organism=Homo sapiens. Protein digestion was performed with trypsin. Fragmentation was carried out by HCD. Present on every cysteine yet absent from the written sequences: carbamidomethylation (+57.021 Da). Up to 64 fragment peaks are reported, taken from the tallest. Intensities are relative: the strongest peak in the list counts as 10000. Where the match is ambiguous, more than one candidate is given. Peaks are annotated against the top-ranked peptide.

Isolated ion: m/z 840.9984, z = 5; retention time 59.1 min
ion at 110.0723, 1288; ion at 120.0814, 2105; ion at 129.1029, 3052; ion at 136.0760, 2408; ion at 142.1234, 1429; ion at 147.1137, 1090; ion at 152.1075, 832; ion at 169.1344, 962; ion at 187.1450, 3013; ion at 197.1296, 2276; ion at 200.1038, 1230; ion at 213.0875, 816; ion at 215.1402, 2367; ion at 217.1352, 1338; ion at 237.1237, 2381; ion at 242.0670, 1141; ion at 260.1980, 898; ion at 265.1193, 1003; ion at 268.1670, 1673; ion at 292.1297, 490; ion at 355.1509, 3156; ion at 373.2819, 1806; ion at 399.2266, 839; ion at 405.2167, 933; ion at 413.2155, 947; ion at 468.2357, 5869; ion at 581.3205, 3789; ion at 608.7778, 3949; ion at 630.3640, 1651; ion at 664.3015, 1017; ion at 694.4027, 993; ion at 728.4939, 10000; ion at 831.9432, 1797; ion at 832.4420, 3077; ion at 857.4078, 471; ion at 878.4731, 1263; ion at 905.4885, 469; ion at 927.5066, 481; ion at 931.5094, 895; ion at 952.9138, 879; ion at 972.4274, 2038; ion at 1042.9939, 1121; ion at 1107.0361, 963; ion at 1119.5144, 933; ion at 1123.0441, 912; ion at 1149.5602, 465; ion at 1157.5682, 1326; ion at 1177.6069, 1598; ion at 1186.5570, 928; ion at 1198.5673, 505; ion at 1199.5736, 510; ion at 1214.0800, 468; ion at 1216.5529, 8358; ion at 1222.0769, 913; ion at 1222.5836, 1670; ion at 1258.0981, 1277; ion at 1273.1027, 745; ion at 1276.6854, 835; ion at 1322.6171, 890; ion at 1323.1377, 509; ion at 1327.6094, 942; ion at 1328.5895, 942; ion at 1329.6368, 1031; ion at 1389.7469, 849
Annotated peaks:
147.1137 y1
413.2155 y3
857.4078 y7
972.4274 y8
1119.5144 y9
1216.5529 y10
608.7778 y10²⁺
215.1402 b2
1149.5602 b20²⁺
1214.0800 b21²⁺
129.1029 y1-H2O
664.3015 y11-NH3²⁺
197.1296 b2-H2O
268.1670 b3-H2O
905.4885 b16-H2O²⁺
187.1450 a2
110.0723 imm. H
120.0814 imm. F
Leading candidate: LTAAQALTHPFFEPFRDPEEETEAQQPFDDSLEHEK as its M+1 isotope
Match confidence: fairly confident
Monoisotopic mass: 4198.9396 Da
Protein's organism: Homo sapiens
Order taken from the database: L1-T2, A3-E20, T22-Q26, D30-E33, H34-E35